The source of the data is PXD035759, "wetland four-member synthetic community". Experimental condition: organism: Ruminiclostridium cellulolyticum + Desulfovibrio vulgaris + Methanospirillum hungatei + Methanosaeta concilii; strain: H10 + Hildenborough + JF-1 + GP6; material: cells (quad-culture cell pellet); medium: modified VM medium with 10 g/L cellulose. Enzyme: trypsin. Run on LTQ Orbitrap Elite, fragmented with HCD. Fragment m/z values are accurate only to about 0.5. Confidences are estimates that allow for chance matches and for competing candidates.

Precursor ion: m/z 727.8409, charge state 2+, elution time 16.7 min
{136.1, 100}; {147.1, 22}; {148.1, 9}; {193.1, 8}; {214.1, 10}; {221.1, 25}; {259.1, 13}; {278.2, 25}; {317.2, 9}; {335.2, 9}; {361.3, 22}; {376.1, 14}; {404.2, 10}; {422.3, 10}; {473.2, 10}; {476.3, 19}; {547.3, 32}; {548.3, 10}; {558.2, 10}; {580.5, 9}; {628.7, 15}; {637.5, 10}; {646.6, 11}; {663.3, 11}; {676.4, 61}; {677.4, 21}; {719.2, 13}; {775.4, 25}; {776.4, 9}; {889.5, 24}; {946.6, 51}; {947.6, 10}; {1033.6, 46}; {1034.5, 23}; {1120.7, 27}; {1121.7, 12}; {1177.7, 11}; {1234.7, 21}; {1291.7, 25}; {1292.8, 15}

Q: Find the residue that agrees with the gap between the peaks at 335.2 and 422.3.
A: Difference 87.1, in line with serine (S) (residue mass 87.0).

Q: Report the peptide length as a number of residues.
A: 15 amino acid residues.

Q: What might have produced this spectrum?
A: YGGGSSGNVEADTIK
ID confidence: confident

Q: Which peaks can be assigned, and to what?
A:
y1 147.1
y3 361.3
y4 476.3
y5 547.3
y6 676.4
y7 775.4
y8 889.5
y9 946.6
y10 1033.6
y11 1120.7
y12 1177.7
y13 1234.7
y14 1291.7
y14²⁺ 646.6
b2 221.1
b3 278.2
b4 335.2
b5 422.3
y14-H2O²⁺ 637.5
b4-H2O 317.2
b5-H2O 404.2
b8-NH3 663.3
a2 193.1
parent-H2O²⁺ 719.2
y6 iso1 677.4
y7 iso1 776.4
y9 iso1 947.6
y10 iso1 1034.5
y11 iso1 1121.7
y14 iso1 1292.8

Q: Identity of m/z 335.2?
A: The peak at m/z 335.2 belongs to b4, i.e. the first 4 residues (YGGG), charge 1+.

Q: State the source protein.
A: Uncharacterized protein (Ccel_1512, B8I238, Ruminiclostridium cellulolyticum), residues 738 to 752.

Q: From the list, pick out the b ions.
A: b2, b3, b4 and b5.